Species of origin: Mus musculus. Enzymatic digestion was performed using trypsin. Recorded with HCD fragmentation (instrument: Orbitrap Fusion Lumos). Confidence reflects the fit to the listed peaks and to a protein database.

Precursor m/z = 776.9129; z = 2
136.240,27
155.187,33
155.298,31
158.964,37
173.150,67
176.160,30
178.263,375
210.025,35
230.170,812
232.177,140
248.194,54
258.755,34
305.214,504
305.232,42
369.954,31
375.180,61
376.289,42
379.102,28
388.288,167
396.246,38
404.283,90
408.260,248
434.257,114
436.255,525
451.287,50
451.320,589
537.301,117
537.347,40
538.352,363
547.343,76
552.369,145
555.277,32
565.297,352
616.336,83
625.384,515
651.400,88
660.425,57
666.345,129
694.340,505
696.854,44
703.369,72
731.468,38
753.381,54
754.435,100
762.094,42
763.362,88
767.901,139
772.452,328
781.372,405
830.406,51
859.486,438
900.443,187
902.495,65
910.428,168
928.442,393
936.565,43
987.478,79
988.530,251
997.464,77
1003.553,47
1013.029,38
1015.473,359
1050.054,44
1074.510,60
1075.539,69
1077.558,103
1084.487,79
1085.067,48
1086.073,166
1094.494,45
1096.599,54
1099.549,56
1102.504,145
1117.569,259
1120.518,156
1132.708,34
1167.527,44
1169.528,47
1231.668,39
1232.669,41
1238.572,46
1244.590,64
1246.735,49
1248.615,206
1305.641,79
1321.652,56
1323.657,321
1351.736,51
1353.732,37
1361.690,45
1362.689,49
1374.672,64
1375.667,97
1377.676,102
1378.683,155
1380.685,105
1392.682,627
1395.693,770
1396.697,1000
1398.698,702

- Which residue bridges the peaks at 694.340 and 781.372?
  Here the gap is 87.032, a match for serine (S) with its residue mass of 87.032.

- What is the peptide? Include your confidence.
    [TMTpro]-MEESFSSK[TMTpro] (prob. 99%)

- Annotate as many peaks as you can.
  [(451.320, "y1"), (436.255, "b1"), (625.384, "y3"), (694.340, "b3"), (305.214, "intact tag"), (859.486, "y5"), (781.372, "b4"), (928.442, "b5"), (538.352, "y2"), (1015.473, "b6"), (565.297, "b2"), (772.452, "y4"), (1117.569, "y7"), (988.530, "y6"), (408.260, "a1"), (900.443, "a5"), (910.428, "b5-H2O"), (1102.504, "b7"), (767.901, "parent-H2O++"), (666.345, "a3"), (537.301, "a2"), (754.435, "y4-H2O"), (763.362, "b4-H2O"), (987.478, "a6"), (1084.487, "b7-H2O"), (997.464, "b6-H2O"), (1074.510, "a7"), (1099.549, "y7-H2O"), (753.381, "a4")]

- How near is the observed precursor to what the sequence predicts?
  m/z calculated: 776.9123. Resulting error: +0.8 ppm.

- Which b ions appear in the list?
  b1, b2, b3, b4, b5, b6 and b7.